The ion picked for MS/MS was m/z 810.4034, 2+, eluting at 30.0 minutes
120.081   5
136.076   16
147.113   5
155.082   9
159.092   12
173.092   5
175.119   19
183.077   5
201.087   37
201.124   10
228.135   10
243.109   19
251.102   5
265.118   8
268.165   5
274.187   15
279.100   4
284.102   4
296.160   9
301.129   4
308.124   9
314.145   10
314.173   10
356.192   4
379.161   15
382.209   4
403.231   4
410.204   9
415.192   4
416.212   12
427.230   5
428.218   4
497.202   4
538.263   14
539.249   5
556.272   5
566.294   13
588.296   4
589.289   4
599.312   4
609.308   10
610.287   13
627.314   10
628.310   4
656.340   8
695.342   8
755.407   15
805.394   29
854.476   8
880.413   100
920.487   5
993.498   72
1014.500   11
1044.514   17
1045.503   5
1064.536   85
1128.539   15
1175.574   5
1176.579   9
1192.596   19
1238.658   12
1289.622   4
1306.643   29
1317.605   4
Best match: EAINQAIANEYEVR (secure)
Modified residues: none; Chemical formula: C69H110N20O25; Calculated mass: 1618.7951 Da; Error: -1.8 ppm; Backbone bonds with an ion: 11 of 13; Protein: Protein FAM98A (FAM98A, Q8NCA5); Protein positions: 205-218
Assigned peaks: 136.08 Imm-Y | 173.09 a(2) | 175.12 y(1) | 183.08 b(2)-H2O | 201.09 b(2) | 228.14 internal-IN | 243.11 internal-NQ | 274.19 y(2) | 296.16 b(3)-H2O | 314.15 internal-NQA | 314.17 b(3) | 356.19 internal-INQ | 403.23 y(3) | 410.20 b(4)-H2O | 427.23 internal-AINQ | 428.22 b(4) | 538.26 b(5)-H2O | 539.25 b(5)-NH3 | 556.27 b(5) | 566.29 y(4) | 588.30 y(10)-NH3++ | 599.31 a(6) | 609.31 b(6)-H2O | 610.29 b(6)-NH3 | 627.31 b(6) | 695.34 y(5) | 880.41 y(7) | 993.50 y(8) | 1064.54 y(9) | 1175.57 y(10)-NH3 | 1192.60 y(10) | 1289.62 y(11)-NH3 | 1306.64 y(11)

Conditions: Source species: Homo sapiens. Sample details: run type: fraction series; strain: Hep3B; material: cells; health: hepatocellular carcinoma; method: Q Exactive, data-dependent LC-MS/MS; fraction: fraction 20. Ion dissociation was performed by HCD.